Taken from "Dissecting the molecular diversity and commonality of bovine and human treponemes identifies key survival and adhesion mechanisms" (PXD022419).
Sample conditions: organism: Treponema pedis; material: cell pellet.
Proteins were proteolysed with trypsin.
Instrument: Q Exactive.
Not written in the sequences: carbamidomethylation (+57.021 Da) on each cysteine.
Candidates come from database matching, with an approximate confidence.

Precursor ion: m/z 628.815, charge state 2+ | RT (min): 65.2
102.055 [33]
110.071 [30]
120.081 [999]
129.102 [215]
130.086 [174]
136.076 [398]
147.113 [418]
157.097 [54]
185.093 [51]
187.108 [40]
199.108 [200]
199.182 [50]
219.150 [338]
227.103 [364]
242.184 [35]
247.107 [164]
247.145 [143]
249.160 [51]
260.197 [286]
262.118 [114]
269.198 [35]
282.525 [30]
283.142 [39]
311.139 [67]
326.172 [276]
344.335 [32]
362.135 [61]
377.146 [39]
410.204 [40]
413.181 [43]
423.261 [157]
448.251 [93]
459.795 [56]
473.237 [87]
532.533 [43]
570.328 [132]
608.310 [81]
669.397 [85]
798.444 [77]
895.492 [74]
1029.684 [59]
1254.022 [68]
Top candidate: [-17.0265]-QYSPEVFYLK
Chance of being right: 99%
Mods: cyclisation to pyroglutamate on the N-terminus | Molecular formula: C62H85N11O17 | Matched intensity: 86% | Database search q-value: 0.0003 | Precursor neutral mass: 1255.615 Da
Peaks accounted for:
102.06	immonium E
120.08	immonium F
129.10	y(1)-H2O
130.09	y(1)-NH3
136.08	immonium Y
147.11	y(1)
157.10	SP-CO internal
185.09	SP internal
199.11	PE-CO internal
219.15	VF-CO internal
227.10	PE internal
242.18	y(2)-H2O
247.11	a(2)
247.15	VF internal
260.20	y(2)
283.14	FY-CO internal
311.14	FY internal
326.17	PEV internal
362.14	b(3)
423.26	y(3)
448.25	y(7)^2
473.24	PEVF internal
570.33	y(4)
669.40	y(5)
798.44	y(6)
895.49	y(7)